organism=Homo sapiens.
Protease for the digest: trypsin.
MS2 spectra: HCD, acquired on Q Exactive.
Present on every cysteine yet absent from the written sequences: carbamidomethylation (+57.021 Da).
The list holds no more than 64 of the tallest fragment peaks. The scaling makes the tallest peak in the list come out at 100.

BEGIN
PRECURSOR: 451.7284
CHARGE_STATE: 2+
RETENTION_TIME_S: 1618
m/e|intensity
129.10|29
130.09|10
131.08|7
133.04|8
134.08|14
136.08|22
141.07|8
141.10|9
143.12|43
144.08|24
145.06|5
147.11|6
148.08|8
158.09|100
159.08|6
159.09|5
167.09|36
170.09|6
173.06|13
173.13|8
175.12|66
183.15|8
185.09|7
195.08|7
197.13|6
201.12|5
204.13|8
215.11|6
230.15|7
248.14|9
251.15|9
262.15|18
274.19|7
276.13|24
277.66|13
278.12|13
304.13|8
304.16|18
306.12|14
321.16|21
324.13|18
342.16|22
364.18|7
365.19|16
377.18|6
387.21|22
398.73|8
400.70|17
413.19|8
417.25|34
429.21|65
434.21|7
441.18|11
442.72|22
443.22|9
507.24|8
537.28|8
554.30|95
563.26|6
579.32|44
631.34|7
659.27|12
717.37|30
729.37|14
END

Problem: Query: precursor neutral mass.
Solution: The calculation (m/z − 1.00728) × 2 returns 901.442 Da.

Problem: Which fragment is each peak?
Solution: {"y1+": 175.12, "y2+": 304.16, "y3+": 417.25, "y4+": 554.30, "y4++": 277.66, "y5+": 717.37, "y4-NH3+": 537.28, "a2+": 158.09, "a3+": 321.16, "p-H2O++": 442.72, "p-NH3++": 443.22, "imm. Y": 136.08}

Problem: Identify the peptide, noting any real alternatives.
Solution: NAYHIER
Probability correct: 98%
Other possibilities: n/a

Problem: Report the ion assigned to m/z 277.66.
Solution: m/z 277.66 is labelled y4++, which refers to the last 4 residues (HIER), charge 2+.

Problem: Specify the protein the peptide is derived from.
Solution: Beta-crystallin A3 (CRYBA1, P05813), residues 103 to 109.

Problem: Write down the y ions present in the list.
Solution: y1, y2, y3, y4 and y5.